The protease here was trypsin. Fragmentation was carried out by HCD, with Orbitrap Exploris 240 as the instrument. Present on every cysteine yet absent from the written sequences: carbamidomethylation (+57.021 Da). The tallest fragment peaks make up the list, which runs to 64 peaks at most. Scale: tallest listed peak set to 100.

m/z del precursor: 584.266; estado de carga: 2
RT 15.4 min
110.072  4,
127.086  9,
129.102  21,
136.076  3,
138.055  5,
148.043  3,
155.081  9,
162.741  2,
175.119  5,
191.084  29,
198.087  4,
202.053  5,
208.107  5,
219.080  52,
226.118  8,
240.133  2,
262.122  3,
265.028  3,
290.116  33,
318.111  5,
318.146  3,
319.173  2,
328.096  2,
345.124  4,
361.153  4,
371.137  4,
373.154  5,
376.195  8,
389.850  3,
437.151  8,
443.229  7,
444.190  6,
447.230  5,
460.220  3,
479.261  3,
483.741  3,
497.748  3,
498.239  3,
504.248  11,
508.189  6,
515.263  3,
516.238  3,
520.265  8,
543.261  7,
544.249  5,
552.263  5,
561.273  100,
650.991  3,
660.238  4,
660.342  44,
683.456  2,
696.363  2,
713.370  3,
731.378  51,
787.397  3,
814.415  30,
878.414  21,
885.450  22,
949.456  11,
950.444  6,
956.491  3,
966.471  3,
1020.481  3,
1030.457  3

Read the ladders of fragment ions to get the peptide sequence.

A neutral mass of 1166.517 Da follows from the precursor at m/z 584.266 with charge 2+.

y ions, from the C-terminus, starting at water plus a proton (19.018):
y1 175.119: +156.101 = R
y3 319.173: +144.054 = a gap (could be G + S, in either order)
y4 376.195: +57.022 = G
y5 447.230: +71.035 = A
y6 504.248: +57.018 = G
y7 561.273: +57.025 = G
y8 660.342: +99.069 = V
y9 731.378: +71.036 = A
y10 878.414: +147.036 = M(+15.99)
y11 949.456: +71.042 = A
y12 1020.481: +71.025 = A
Between the last y ion and the whole peptide (MH+): 147.04 = M(+15.99)

Here is the b series, read from the N-terminus and starting from a proton (1.007):
b2 219.080: +218.073 = a gap (could be A + M(+15.99), or M + S, in either order)
b3 290.116: +71.036 = A
b4 437.151: +147.035 = M(+15.99)
b5 508.189: +71.038 = A

Sequence with mass gaps: M(+15.99)AAM(+15.99)AVGGAG<144.054>R.

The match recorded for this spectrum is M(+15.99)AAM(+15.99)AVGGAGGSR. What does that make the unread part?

- GS: calculated 144.053, observed 144.054
Calculated mass 1166.517 Da; observed 1166.517 Da.

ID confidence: 0.99
Identified fragments:
175.119 → y1
319.173 → y3
376.195 → y4
447.230 → y5
504.248 → y6
561.273 → y7
660.342 → y8
731.378 → y9
878.414 → y10
949.456 → y11
1020.481 → y12
219.080 → b2
290.116 → b3
437.151 → b4
508.189 → b5
543.261 → y7-H2O
544.249 → y7-NH3
713.370 → y9-H2O
814.415 → y10-CH4SO
885.450 → y11-CH4SO
956.491 → y12-CH4SO
155.081 → b2-CH4SO
226.118 → b3-CH4SO
373.154 → b4-CH4SO
444.190 → b5-CH4SO
191.084 → a2
262.122 → a3
552.263 → parent-CH4SO++
318.146 → internal M(+15.99)AV
361.153 → internal AAM(+15.99)A